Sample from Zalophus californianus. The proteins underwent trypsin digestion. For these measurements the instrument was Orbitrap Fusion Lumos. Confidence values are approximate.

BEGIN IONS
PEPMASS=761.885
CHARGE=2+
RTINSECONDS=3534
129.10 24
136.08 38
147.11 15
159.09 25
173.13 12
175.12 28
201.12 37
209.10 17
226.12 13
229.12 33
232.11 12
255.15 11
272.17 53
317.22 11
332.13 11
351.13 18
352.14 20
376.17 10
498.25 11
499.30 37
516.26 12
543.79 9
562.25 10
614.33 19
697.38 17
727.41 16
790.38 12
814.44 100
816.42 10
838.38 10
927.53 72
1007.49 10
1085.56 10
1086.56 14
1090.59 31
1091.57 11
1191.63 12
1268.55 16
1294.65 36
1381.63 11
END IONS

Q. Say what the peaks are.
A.
* 175.12 = y1
* 272.17 = y2
* 499.30 = y4
* 614.33 = y5
* 727.41 = y6
* 814.44 = y7
* 927.53 = y8
* 1090.59 = y9
* 1191.63 = y10
* 1294.65 = y11
* 229.12 = b2
* 332.13 = b3
* 255.15 = y2-NH3
* 201.12 = a2
* 136.08 = Imm-Y

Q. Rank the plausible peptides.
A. VECTYISIDQVPR
Confidence: very strong, 99%

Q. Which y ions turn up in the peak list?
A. y1, y2, y4, y5, y6, y7, y8, y9, y10 and y11.